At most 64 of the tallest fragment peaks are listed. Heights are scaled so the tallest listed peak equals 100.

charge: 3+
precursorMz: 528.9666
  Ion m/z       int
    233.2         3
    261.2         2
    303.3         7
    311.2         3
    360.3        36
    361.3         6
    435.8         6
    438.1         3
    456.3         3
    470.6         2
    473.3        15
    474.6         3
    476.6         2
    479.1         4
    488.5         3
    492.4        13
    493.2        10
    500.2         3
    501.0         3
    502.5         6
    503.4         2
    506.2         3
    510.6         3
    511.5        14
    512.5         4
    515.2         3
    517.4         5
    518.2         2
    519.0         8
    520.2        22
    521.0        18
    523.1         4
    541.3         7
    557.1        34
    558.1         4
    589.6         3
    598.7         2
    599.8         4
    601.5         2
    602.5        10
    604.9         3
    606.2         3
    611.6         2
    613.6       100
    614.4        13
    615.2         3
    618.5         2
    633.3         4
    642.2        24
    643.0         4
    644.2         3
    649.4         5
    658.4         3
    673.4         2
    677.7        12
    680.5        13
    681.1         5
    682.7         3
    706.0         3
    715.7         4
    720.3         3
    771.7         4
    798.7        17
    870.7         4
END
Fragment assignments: y_3 (303.3), y_4 (360.3), y_5 (473.3), y_6 (602.5), b_8++ (492.4), b_9++ (557.1), b_10++ (613.6), b_11++ (642.2), b_12++ (677.7), y_4 M+1 (361.3)
Likeliest peptide: LRPNFELLELGAGR
How sure: very strong, 99%
Modifications: none
Theoretical neutral mass: 1583.8784 Da
Source protein: Protein kinase domain-containing protein (SELMODRAFT_108899, D8S5K8)
Precursor neutral mass: 1583.878 Da
Residues whose order the peaks leave open: L1-L8, G13-R14

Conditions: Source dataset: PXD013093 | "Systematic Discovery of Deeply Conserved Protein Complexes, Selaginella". Derived from Selaginella moellendorffii. Sample details: run type: fraction series; material: green tissue; extract: native protein extract, size exclusion chromatography; fraction: SEC fraction 12. The proteins underwent trypsin digestion. For these measurements the instrument was Orbitrap Fusion Lumos. Fragment masses are of low resolution, good to about 0.5 m/z.